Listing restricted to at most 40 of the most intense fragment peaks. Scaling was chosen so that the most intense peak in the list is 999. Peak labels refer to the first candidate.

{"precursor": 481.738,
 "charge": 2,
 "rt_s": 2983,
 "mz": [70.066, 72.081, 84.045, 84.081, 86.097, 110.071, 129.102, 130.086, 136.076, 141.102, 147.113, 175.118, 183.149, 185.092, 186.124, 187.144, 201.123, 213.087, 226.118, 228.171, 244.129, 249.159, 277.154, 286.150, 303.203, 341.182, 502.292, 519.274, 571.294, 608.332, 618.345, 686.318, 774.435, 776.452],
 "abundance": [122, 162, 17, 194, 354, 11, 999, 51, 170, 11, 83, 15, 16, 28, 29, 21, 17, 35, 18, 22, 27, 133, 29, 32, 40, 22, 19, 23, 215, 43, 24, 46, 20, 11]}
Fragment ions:
  175.118 y1
  571.294 y5
  286.150 y5++
  686.318 y6
  277.154 b2
  249.159 a2
  70.066 Imm-P
  86.097 Imm-L/I
  136.076 Imm-Y
Assignment: IYDPNNAR, probability 90%
Modified residues: none | Formula: C41H63N13O14 | Calculated mass: 961.4617 Da | Explained intensity: 36%
Likely also present: VKPDKTGVVTDGVK, charge 3, m/z 481.61; its peaks: y1 147.113, b2 228.171, y3 303.203, y5 519.274, y6 618.345, y8 774.435

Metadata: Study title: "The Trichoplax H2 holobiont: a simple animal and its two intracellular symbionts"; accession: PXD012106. The sample comes from Trichoplax sp. H2. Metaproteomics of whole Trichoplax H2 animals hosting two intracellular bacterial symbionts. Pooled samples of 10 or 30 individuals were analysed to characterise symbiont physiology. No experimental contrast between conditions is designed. Recorded for this sample: material: whole animals. Digestion enzyme: trypsin. The peptide ions were fragmented by HCD; the mass spectrometer was Q Exactive.